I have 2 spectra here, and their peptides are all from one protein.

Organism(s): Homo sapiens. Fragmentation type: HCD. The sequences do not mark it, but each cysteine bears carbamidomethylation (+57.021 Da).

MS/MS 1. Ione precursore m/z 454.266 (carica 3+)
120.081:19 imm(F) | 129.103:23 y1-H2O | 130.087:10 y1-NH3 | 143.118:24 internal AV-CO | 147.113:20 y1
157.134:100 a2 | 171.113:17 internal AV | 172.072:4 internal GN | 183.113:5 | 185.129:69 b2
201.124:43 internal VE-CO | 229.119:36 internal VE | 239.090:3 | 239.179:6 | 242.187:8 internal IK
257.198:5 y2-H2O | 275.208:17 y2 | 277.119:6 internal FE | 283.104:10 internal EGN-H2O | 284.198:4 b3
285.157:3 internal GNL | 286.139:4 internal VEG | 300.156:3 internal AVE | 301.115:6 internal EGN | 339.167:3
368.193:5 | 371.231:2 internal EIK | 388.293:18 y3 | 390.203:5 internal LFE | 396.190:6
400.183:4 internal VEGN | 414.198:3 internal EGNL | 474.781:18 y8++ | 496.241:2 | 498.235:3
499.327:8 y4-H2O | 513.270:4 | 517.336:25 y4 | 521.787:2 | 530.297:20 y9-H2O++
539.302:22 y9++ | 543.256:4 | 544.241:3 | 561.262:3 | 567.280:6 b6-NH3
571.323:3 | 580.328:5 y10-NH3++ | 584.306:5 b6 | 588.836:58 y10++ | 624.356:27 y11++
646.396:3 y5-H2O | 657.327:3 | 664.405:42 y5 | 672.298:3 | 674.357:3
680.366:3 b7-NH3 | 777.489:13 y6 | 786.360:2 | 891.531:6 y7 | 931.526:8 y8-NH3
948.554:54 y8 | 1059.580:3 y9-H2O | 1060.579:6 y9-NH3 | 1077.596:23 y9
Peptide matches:
- LAVEGNLFEIKK (prob. 99%)

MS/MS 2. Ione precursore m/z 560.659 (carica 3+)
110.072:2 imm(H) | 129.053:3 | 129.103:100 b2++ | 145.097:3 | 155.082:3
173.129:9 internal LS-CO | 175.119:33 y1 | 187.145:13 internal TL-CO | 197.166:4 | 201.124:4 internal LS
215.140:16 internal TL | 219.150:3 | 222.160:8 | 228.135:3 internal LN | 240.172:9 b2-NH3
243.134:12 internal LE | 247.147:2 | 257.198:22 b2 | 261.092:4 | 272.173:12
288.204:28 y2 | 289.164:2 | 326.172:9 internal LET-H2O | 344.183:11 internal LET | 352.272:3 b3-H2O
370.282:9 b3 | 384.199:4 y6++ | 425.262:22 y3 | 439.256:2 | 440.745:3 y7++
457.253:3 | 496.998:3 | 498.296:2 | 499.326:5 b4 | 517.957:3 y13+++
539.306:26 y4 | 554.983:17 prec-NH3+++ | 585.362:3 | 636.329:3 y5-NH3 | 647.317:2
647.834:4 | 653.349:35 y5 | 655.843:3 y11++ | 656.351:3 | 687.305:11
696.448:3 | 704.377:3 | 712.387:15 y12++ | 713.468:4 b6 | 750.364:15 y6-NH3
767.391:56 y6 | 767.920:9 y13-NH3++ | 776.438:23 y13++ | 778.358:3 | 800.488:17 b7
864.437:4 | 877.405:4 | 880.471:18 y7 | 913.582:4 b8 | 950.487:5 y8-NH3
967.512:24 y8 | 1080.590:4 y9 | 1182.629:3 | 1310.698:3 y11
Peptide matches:
- KKLETLSLNNNHLR (prob. 99%)

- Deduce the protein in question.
  Leucine-rich repeat-containing protein 57 (LRRC57, Q8N9N7).

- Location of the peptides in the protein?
  KKLETLSLNNNHLR (85-98), LAVEGNLFEIKK (206-217).

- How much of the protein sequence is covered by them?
  26 of 239 residues covered (11%).